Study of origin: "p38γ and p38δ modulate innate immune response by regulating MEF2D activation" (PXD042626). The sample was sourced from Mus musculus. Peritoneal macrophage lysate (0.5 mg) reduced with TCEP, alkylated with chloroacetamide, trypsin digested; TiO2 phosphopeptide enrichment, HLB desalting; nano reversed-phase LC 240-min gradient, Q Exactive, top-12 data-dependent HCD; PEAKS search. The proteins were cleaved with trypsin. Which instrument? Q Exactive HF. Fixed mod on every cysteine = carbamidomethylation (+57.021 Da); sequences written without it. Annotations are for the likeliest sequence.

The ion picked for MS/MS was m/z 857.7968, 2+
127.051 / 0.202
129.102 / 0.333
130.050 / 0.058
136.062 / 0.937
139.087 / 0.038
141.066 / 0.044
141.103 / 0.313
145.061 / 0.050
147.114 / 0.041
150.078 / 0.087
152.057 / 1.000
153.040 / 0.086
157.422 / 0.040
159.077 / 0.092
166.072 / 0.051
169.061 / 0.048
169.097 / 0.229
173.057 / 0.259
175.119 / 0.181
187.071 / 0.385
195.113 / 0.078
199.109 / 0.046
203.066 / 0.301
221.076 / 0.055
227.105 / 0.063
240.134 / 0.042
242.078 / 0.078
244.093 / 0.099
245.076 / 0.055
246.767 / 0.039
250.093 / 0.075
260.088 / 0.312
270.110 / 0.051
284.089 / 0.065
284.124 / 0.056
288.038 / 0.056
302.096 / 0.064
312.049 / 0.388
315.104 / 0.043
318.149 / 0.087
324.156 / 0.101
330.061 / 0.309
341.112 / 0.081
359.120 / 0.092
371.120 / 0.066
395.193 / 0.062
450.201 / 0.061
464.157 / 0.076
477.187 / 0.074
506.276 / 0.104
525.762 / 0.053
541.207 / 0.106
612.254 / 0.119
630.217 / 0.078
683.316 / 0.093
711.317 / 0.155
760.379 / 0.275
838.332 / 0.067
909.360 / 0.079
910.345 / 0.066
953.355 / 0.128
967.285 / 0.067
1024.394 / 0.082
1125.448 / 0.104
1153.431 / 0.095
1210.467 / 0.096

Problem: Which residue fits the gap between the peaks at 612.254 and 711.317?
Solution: They sit 99.063 apart, and that matches valine (V) (residue mass 99.068).

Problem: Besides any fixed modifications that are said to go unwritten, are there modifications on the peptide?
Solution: Yes, this peptide has phosphorylation on S8.

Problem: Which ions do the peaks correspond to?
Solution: 221.08 (y2 +DS), 464.16 (y5 +GEG), 169.10 (b2 +AP), 395.19 (b4 +PE), 612.25 (b6 +GC), 711.32 (b7 +V), 203.07 (y2-H2O), 260.09 (y3-H2O), 909.36 (b9-H3PO4), 1024.39 (b10-H3PO4), 1153.43 (b11-H3PO4), 1210.47 (b12-H3PO4), 141.10 (a2), 683.32 (a7), 244.09 (internal GEG), 284.12 (internal PEG), 324.16 (internal PPE), 359.12 (internal GEGD), 541.21 (internal PPEGC)

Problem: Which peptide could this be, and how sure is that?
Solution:
1. APPEGCVS[+79.9663]EDEGEGDS [98%]